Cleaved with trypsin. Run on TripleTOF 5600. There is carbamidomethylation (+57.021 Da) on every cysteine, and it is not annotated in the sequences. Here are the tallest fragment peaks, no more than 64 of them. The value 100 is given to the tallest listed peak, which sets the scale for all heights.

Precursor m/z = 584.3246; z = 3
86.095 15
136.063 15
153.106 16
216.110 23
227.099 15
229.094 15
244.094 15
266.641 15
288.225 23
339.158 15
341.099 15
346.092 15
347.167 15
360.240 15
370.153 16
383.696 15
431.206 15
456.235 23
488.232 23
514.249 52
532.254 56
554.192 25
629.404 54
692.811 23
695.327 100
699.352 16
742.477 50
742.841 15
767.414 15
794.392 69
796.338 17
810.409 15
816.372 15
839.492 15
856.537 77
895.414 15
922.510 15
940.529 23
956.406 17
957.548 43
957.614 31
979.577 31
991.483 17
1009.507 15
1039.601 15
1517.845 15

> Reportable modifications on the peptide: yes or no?
Yes (dimethylation on the N-terminus and dimethylation on K14).

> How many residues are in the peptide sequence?
Its length is 14 residues.

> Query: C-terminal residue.
K, lysine.

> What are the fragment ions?
  288.225 y2+
  629.404 y5+
  742.477 y6+
  856.537 y7+
  216.110 b3++
  532.254 b4+
  695.327 b5+
  794.392 b6+
  839.492 y7-NH3+
  940.529 y8-NH3+
  1039.601 y9-NH3+
  514.249 b4-H2O+
  339.158 b5-H2O++
  991.483 b8-H2O+
  229.094 NN internal
  86.095 immonium L/I

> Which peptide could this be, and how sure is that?
1) (me2)-HHQTYVTNLNNLIK(me2) (prob. 0.90)

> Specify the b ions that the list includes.
b3, b4, b5 and b6.